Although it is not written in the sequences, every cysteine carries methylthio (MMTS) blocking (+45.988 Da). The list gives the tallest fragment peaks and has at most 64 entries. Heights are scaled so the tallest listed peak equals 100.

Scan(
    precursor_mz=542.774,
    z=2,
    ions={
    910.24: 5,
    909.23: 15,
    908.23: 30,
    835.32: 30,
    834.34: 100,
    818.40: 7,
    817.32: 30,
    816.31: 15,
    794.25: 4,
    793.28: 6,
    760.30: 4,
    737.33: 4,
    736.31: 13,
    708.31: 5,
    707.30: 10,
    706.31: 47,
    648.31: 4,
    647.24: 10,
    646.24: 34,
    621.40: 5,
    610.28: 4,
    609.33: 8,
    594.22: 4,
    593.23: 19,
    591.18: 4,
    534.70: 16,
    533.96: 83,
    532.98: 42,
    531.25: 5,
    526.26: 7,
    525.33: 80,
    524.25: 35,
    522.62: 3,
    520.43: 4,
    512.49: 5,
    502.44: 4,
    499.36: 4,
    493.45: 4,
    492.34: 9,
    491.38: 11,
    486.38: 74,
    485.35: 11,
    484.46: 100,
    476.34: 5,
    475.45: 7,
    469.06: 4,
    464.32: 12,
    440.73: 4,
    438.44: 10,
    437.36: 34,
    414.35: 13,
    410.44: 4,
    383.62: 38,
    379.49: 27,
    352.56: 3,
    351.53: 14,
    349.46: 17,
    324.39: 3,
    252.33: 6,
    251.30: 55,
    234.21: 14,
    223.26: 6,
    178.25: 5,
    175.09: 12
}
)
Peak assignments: y1 175.09 | a2 223.26 | b2 251.30 | y4 or a4 464.32 | y8^2 486.38 | parent-H2O^2 533.96 | parent-NH3^2 534.70 | y5 593.23 | y5+i 594.22 | b5 621.40 | y6 706.31 | y6+i 707.30 | b6 736.31 | b6+i 737.33 | y7-H2O 816.31 | y7-NH3 817.32 | y7-NH3+i 818.40 | y7 834.34 | y7+i 835.32
Sequence: LHQLEDSSR (confidence 99%)
Calculated monoisotopic mass: 1083.5309 Da | Cleavages seen: 7 of 8 | Order not fixed by the main ion series: none

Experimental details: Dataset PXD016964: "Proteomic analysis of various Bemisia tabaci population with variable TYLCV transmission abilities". Sample: Bemisia tabaci. The peptides come from proteins digested with trypsin. Acquisition instrument: LTQ Orbitrap Velos. Fragment masses are of low resolution, good to about 0.5 m/z.